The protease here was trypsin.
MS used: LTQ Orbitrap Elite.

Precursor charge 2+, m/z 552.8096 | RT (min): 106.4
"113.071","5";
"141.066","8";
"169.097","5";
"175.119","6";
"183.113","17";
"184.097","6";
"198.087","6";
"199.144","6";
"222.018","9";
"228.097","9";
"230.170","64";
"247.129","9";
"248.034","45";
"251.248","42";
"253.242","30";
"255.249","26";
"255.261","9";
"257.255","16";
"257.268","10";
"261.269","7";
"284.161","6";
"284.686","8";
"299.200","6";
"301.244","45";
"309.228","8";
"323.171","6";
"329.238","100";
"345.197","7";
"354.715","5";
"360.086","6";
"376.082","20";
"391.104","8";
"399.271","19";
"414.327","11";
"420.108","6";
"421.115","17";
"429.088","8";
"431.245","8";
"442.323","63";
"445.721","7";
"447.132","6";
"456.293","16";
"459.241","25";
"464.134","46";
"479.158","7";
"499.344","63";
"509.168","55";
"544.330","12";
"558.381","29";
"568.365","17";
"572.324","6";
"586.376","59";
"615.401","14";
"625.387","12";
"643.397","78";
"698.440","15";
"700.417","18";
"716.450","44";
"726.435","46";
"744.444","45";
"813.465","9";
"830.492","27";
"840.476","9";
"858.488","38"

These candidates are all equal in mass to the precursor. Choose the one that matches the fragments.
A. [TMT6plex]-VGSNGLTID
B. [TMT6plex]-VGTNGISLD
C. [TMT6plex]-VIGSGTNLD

C fits best. Match counts for b and y ions: 3 for A, 3 for B and 8 for C.

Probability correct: 99%
Ions assigned: 329.238 is b1 | 643.397 is b5 | 230.170 is tag ion | 442.323 is b2 | 499.344 is b3 | 586.376 is b4 | 726.435 is b6-H2O | 744.444 is b6 | 301.244 is a1 | 716.450 is a6 | 858.488 is b7 | 558.381 is a4 | 830.492 is a7 | 568.365 is b4-H2O | 615.401 is a5 | 625.387 is b5-H2O | 414.327 is a2 | 247.129 is y2 | 840.476 is b7-H2O